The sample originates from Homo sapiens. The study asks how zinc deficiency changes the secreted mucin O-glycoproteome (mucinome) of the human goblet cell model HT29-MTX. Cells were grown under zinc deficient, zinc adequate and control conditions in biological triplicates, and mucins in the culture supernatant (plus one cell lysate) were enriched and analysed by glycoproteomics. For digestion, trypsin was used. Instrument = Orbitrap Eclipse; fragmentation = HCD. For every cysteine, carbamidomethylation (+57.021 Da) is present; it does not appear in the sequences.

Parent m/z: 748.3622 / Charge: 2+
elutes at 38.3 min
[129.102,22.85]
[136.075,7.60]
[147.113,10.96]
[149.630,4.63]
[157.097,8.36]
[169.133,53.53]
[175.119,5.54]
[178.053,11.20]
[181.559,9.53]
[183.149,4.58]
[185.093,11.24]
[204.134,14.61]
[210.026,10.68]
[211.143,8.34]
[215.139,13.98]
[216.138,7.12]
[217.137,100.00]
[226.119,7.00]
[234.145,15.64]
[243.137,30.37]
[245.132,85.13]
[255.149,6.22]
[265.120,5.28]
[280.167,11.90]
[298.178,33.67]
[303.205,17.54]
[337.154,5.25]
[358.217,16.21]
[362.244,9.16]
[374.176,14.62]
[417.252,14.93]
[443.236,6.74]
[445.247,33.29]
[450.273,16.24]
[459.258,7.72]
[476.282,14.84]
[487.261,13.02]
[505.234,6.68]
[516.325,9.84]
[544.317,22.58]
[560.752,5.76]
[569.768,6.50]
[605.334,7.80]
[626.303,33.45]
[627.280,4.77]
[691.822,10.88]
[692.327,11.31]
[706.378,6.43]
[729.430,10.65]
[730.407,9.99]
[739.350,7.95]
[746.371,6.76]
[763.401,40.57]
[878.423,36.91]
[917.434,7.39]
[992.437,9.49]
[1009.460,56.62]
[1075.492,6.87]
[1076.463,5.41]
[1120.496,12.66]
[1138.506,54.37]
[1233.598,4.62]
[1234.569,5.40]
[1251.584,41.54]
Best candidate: LMIEMDGTENKSK
Match probability: 0.99
Elemental formula: C61H106N16O23S2 | Cleavages seen: 12 of 12 | Stretches of unproven order: none
Fragment assignments: 147.113 y(1), 234.145 y(2), 362.244 y(3), 476.282 y(4), 605.334 y(5), 706.378 y(6), 763.401 y(7), 878.423 y(8), 1009.460 y(9), 505.234 y(9)++, 1138.506 y(10), 1251.584 y(11), 626.303 y(11)++, 691.822 y(12)++, 245.132 b(2), 358.217 b(3), 487.261 b(4), 129.102 y(1)-H2O, 216.138 y(2)-H2O, 459.258 y(4)-NH3, 746.371 y(7)-NH3, 992.437 y(9)-NH3, 1120.496 y(10)-H2O, 560.752 y(10)-H2O++, 1233.598 y(11)-H2O, 1234.569 y(11)-NH3, 217.137 a(2), 739.350 precursor-H2O++, 374.176 internal-MIE, 692.327 y(12)++ isotope